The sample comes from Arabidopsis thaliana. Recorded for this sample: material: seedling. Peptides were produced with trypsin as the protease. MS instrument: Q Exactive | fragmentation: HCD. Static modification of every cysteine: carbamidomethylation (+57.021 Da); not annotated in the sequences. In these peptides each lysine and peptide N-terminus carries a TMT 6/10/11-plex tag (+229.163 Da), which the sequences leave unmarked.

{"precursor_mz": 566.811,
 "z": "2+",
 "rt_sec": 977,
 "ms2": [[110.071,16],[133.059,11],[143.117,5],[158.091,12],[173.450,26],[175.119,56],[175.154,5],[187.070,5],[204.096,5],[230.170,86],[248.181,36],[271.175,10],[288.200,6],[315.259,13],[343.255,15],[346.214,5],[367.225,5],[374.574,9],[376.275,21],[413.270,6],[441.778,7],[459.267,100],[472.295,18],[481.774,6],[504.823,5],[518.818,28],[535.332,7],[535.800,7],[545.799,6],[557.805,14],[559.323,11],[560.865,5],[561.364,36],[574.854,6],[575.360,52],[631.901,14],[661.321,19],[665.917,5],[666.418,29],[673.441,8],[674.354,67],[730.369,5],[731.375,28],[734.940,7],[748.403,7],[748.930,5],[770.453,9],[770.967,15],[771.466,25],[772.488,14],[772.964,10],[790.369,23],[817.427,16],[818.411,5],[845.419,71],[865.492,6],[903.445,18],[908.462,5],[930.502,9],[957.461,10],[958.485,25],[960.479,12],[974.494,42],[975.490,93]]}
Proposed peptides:
* LESDGNIR [favoured, 65%]
* LESDGNLR [outside chance, 35%]
Leucine and isoleucine cannot be told apart here.
Observed mass: 1131.607 Da
Fragment assignments (best match):
mz,ion
158.091,y1-NH3
175.119,y1
230.170,intact tag
271.175,y2-NH3
288.200,y2
315.259,a1
343.255,b1
459.267,y4
472.295,b2
557.805,precursor-H2O++
559.323,b3
661.321,y6
674.354,b4
731.375,b5
790.369,y7
817.427,a6
845.419,b6